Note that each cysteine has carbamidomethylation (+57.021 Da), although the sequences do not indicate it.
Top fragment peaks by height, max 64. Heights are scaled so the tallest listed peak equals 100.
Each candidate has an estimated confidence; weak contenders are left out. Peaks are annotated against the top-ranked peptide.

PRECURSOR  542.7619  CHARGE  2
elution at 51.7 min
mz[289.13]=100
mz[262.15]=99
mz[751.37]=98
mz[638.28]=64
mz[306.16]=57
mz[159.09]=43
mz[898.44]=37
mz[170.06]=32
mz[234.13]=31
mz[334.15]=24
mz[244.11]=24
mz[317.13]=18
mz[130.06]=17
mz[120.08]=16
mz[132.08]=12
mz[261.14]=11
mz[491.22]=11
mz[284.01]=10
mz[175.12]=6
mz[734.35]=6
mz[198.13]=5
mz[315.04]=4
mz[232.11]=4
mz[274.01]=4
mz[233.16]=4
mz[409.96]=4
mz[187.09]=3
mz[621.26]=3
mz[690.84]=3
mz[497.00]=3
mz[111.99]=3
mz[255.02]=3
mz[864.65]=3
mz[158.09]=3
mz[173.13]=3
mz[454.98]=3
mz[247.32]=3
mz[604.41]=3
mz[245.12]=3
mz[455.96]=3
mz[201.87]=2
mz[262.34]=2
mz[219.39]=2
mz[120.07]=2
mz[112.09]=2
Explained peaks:
- 175.12: y1
- 262.15: y2
- 491.22: y4
- 638.28: y5
- 751.37: y6
- 898.44: y7
- 334.15: b2
- 158.09: y1-NH3
- 245.12: y2-NH3
- 621.26: y5-NH3
- 734.35: y6-NH3
- 306.16: a2
- 112.09: imm. R-NH3
- 120.08: imm. F
- 159.09: imm. W
Proposed peptide: WFLFNDSR
Estimated confidence: firm
Modifications: none
Calculated monoisotopic mass: 1083.5138 Da
Precursor mass error: -4.2 ppm
Bond coverage: 6 of 7
Protein's organism: Homo sapiens

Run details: Sample organism: Homo sapiens. Fragmented by HCD.